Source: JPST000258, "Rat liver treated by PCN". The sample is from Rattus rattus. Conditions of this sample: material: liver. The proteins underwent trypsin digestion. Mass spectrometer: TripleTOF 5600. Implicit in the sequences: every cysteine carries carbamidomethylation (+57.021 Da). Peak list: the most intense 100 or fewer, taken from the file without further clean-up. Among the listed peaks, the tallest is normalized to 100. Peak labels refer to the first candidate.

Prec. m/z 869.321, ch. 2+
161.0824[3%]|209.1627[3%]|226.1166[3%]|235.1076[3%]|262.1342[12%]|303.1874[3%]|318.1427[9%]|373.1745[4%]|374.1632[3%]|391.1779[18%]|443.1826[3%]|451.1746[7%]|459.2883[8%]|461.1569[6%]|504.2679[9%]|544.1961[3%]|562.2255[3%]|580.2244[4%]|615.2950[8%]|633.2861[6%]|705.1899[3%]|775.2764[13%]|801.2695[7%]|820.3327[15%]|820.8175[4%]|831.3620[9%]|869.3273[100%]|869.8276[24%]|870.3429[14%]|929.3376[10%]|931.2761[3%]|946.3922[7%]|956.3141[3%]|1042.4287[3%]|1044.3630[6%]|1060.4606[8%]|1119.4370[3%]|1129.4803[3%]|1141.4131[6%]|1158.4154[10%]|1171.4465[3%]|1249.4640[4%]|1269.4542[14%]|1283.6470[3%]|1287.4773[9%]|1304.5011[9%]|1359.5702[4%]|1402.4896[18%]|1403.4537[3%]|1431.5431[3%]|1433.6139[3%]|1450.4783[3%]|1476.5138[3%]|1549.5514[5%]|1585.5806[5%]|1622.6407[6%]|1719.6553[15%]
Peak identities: 262.1342 y(2), 391.1779 y(3), 504.2679 y(4), 929.3376 y(7), 1044.3630 y(8), 1158.4154 y(9), 1287.4773 y(10), 1402.4896 y(11), 1549.5514 y(12), 775.2764 y(12)^2, 451.1746 b(4), 580.2244 b(5), 1476.5138 b(12), 373.1745 y(3)-18, 374.1632 y(3)-17, 615.2950 y(5)-18, 831.3620 y(7)-98, 946.3922 y(8)-98, 1060.4606 y(9)-98, 1141.4131 y(9)-17, 1269.4542 y(10)-18, 1304.5011 y(11)-98, 318.1427 b(3)-18, 562.2255 b(5)-18, 1249.4640 b(11)-98, 820.3327 p-98^2, 235.1076 internal-SF
Possible identities:
* TSFDENDS(+79.97)EELEDK | 99%
Modified residues: phosphorylation on S8
Bond coverage: 9 of 13
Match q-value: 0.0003